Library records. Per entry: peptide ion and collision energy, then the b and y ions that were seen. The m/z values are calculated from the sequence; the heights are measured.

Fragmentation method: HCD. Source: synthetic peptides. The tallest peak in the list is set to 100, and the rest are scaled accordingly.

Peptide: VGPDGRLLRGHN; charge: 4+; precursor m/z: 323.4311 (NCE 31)
133.061: 52 [y(1)]
157.097: 8 [b(2)]
308.182: 14 [y(8)+++]
327.141: 4 [y(3)]
341.202: 7 [b(10)+++]
378.876: 30 [y(10)+++]
397.883: 15 [y(11)+++]
433.259: 14 [y(7)++]
461.770: 66 [y(8)++]
483.242: 5 [y(4)]
519.284: 100 [y(9)++]
567.810: 6 [y(10)++]
596.321: 8 [y(11)++]
596.326: 8 [y(5)]
709.410: 6 [y(6)]
865.511: 4 [y(7)]
922.533: 4 [y(8)]

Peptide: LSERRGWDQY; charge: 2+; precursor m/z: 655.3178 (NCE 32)
182.081: 4 [y(1)]
201.123: 2 [b(2)]
310.140: 2 [y(2)]
443.238: 2 [b(7)++]
490.738: 18 [y(7)++]
500.752: 100 [b(8)++]
564.781: 8 [b(9)++]
642.368: 1 [b(5)]

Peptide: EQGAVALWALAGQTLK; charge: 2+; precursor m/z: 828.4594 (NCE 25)
147.113: 5 [y(1)]
258.108: 15 [b(2)]
260.197: 3 [y(2)]
315.130: 5 [b(3)]
361.245: 10 [y(3)]
386.167: 16 [b(4)]
485.235: 21 [b(5)]
489.303: 6 [y(4)]
494.285: 1 [y(9)++]
546.325: 35 [y(5)]
550.827: 1 [y(10)++]
556.273: 15 [b(6)]
617.362: 35 [y(6)]
635.880: 1 [y(12)++]
669.357: 21 [b(7)]
699.909: 1 [y(14)++]
730.446: 32 [y(7)]
763.938: 1 [y(15)++]
801.483: 64 [y(8)]
855.436: 11 [b(8)]
926.473: 8 [b(9)]
987.562: 100 [y(9)]
1039.557: 7 [b(10)]
1100.646: 59 [y(10)]
1110.594: 6 [b(11)]
1167.616: 2 [b(12)]
1171.683: 91 [y(11)]
1270.752: 33 [y(12)]
1295.674: 1 [b(13)]
1341.789: 5 [y(13)]
1396.722: 1 [b(14)]
1398.810: 27 [y(14)]
1509.806: 1 [b(15)]

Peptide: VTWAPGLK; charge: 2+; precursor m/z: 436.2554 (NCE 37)
147.113: 18 [y(1)]
201.123: 9 [b(2)]
207.639: 1 [y(4)++]
260.197: 10 [y(2)]
317.218: 13 [y(3)]
414.271: 100 [y(4)]
485.308: 25 [y(5)]
671.388: 9 [y(6)]
772.435: 4 [y(7)]

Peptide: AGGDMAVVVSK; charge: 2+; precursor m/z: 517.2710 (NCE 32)
129.066: 62 [b(2)]
147.113: 18 [y(1)]
186.087: 24 [b(3)]
234.145: 100 [y(2)]
301.114: 43 [b(4)]
333.213: 86 [y(3)]
367.217: 9 [y(7)++]
432.155: 19 [b(5)]
432.282: 67 [y(4)]
503.192: 14 [b(6)]
531.350: 57 [y(5)]
602.260: 15 [b(7)]
602.387: 99 [y(6)]
701.329: 9 [b(8)]
733.428: 55 [y(7)]
848.455: 21 [y(8)]
905.476: 48 [y(9)]
962.498: 56 [y(10)]

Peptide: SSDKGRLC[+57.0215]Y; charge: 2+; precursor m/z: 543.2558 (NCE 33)
175.071: 18 [b(2)]
182.081: 12 [y(1)]
290.098: 2 [b(3)]
316.162: 4 [b(6)++]
342.112: 15 [y(2)]
372.704: 2 [b(7)++]
398.710: 27 [y(6)++]
452.719: 19 [b(8)++]
455.196: 2 [y(3)]
456.224: 37 [y(7)++]
499.740: 37 [y(8)++]
611.297: 5 [y(4)]
631.316: 7 [b(6)]
668.318: 100 [y(5)]
744.400: 6 [b(7)]
796.413: 38 [y(6)]
911.440: 43 [y(7)]
998.472: 4 [y(8)]

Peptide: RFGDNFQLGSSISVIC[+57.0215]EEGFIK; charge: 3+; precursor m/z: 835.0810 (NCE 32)
147.113: 25 [y(1)]
260.197: 18 [y(2)]
369.172: 18 [b(6)++]
407.265: 10 [y(3)]
433.201: 14 [b(7)++]
441.705: 5 [y(7)++]
464.287: 31 [y(4)]
476.225: 19 [b(4)]
489.743: 24 [b(8)++]
498.247: 11 [y(8)++]
518.254: 18 [b(9)++]
590.268: 41 [b(5)]
593.329: 15 [y(5)]
705.344: 5 [b(13)++]
722.372: 22 [y(6)]
737.337: 24 [b(6)]
865.395: 98 [b(7)]
882.403: 73 [y(7)]
978.479: 39 [b(8)]
995.487: 84 [y(8)]
1035.501: 28 [b(9)]
1094.555: 36 [y(9)]
1122.523: 20 [b(20)++]
1122.533: 20 [b(10)]
1181.587: 100 [y(10)]
1209.565: 32 [b(11)]
1294.671: 21 [y(11)]
1381.703: 10 [y(12)]
1409.681: 7 [b(13)]
1508.749: 12 [b(14)]
1525.757: 6 [y(14)]

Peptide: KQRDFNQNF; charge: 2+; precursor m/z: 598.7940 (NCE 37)
166.086: 42 [y(1)]
264.648: 5 [b(4)++]
280.129: 22 [y(2)]
338.182: 16 [b(5)++]
395.204: 47 [b(6)++]
413.262: 18 [b(3)]
459.233: 31 [b(7)++]
516.255: 8 [b(8)++]
528.289: 51 [b(4)]
675.357: 38 [b(5)]
789.400: 100 [b(6)]
917.459: 56 [b(7)]
940.427: 15 [y(7)]
1031.502: 18 [b(8)]
1068.486: 25 [y(8)]

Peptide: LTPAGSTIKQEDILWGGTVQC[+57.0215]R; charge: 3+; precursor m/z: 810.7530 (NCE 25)
175.119: 3 [y(1)]
215.139: 14 [b(2)]
335.150: 3 [y(2)]
463.208: 10 [y(3)]
482.227: 14 [y(8)++]
527.282: 4 [b(6)]
538.769: 6 [y(9)++]
562.277: 9 [y(4)]
621.322: 11 [b(12)++]
628.330: 3 [b(7)]
663.324: 7 [y(5)]
677.864: 7 [b(13)++]
720.346: 25 [y(6)]
741.414: 3 [b(8)]
777.367: 100 [y(7)]
827.446: 4 [b(15)++]
845.422: 4 [y(14)++]
855.957: 6 [b(16)++]
901.965: 3 [y(15)++]
963.447: 69 [y(8)]
1024.515: 7 [y(18)++]
1076.531: 11 [y(9)]
1108.560: 23 [y(20)++]
1241.637: 5 [b(12)]
1354.721: 4 [b(13)]
1467.805: 11 [b(14)]